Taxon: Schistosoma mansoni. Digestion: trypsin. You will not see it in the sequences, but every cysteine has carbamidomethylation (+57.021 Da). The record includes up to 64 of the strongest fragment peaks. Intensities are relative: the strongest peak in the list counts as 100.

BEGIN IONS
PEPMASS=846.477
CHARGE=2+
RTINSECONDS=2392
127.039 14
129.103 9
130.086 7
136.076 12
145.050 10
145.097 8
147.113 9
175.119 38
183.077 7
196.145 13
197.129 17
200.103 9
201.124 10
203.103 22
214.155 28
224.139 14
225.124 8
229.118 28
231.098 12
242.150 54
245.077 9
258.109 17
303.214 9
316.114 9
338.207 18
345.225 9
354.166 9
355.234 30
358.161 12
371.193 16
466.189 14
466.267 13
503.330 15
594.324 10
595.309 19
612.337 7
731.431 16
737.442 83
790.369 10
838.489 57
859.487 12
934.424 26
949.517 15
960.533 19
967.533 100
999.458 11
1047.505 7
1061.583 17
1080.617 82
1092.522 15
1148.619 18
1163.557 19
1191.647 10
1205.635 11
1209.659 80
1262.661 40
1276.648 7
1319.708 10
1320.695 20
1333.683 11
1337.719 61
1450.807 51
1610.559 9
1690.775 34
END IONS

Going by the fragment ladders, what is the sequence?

The precursor at m/z 846.477, charge 2+, has a neutral mass of 1690.939 Da.

y ions read from the C-terminal end; the starting point is water plus a proton (19.018):
y1 175.119: +156.101 = R
y2 303.214: +128.095 = K
y4 503.330: +200.116 = tentatively L/I + S, or T + V, order unknown
y6 737.442: +234.112 = tentatively A + Y, or F + S, or H + P, order unknown
y7 838.489: +101.047 = T
y8 967.533: +129.044 = E
y9 1080.617: +113.084 = L/I
y10 1209.659: +129.042 = E
y11 1337.719: +128.060 = Q
y12 1450.807: +113.088 = L/I
Remaining mass between the last y ion and MH+: 241.14 = tentatively L/I + Q, order unknown

We read the b series from the N-terminus, starting from a proton (1.007):
b2 242.150: +241.143 = tentatively L/I + Q, order unknown
b3 355.234: +113.084 = L/I
b5 612.337: +257.103 = tentatively A + W, or C(+57.02) + P, or E + Q, order unknown
b? 1276.648: +664.311 = an unassigned stretch
Between the last b ion and the whole peptide (MH+ - H2O): 397.29 = an unassigned stretch

Between the cleavages of b 1276.648 and y 503.330, by the precursor mass: 87.02 = S
Between the cleavages of b 1276.648 and y 303.214, by the precursor mass: 113.09 = L/I

So far the sequence reads [241.143]LQELET[234.112]SLKR, with masses in place of the unread parts. I and L are not distinguished.

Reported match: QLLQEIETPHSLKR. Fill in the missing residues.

Gap 241.143 -> QL (241.143)
Gap 234.112 -> PH (234.112)
Calculated mass 1690.937 Da; observed 1690.939 Da.

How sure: secure
Ions assigned:
y1	175.12
int SL	201.12
int ET-28	203.10
a2	214.16
b2-18	224.14
b2-17	225.12
int ET	231.10
b2	242.15
int QE	258.11
y2	303.21
b3-17	338.21
b3	355.23
int LQE	371.19
b4-17	466.27
y4	503.33
b5-18	594.32
b10(2+)	595.31
b5	612.34
y6	737.44
y7	838.49
y8-18	949.52
y8	967.53
y9	1080.62
y10-18	1191.65
y10	1209.66
b11	1276.65
y11-18	1319.71
y11-17	1320.70
y11	1337.72
y12	1450.81
Another precursor seems to contribute: LDEAGGSTTQTQELLK (2+, m/z 845.93): y1 147.11, b2 229.12, b3 358.16, y6 731.43, y7 859.49, y8 960.53, y9 1061.58, y10 1148.62, y11 1205.64, y12 1262.66